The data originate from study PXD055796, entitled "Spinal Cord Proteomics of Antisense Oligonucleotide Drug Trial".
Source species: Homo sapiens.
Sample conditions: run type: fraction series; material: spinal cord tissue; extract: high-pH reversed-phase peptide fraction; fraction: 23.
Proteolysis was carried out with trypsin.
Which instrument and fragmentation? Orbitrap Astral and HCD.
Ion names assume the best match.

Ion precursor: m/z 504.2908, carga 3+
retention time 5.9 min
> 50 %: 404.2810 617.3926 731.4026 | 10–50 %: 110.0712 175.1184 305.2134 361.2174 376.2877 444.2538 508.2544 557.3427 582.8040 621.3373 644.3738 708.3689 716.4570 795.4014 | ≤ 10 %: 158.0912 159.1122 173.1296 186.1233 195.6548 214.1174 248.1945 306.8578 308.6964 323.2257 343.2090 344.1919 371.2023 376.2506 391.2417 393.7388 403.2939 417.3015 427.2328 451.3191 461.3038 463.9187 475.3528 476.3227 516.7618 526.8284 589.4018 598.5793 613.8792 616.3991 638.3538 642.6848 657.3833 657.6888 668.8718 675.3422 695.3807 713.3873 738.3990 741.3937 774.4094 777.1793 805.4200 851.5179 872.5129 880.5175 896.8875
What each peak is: 175.12 -> y1 +R; 361.22 -> y3 +SV; 508.25 -> y4 +M[Oxidation]; 621.34 -> y5 +I; 708.37 -> y6 +S; 795.40 -> y7 +S; 404.28 -> b1 +[TMTpro]-V; 617.39 -> b3 +VN; 716.46 -> b4 +V; 158.09 -> y1-NH3; 343.21 -> y3-H2O; 344.19 -> y3-NH3; 444.25 -> y4-CH4SO; 557.34 -> y5-CH4SO; 644.37 -> y6-CH4SO; 731.40 -> y7-CH4SO; 872.51 -> b6-H2O; 376.29 -> a1; 475.35 -> a2; 589.40 -> a3; 186.12 -> int. VN-CO; 214.12 -> int. VN; 305.21 -> cleaved tag
Best hit: [TMTpro]-VVNVSSIM[Oxidation]SVR (confidence 99%)
Chemical formula: C58[13C]7H116N16[15N]2O20S
Calculated mass: 1509.8510 Da
Error: -0.3 ppm
Matched intensity: 70%
Bonds covered: 8 of 10
Protein match: Carbonyl reductase [NADPH] 1 (CBR1, P16152)
Location: 135-145
Species: Homo sapiens
Neutral mass: 1509.851 Da
Residues whose order the peaks leave open: V2-N3, S9-V10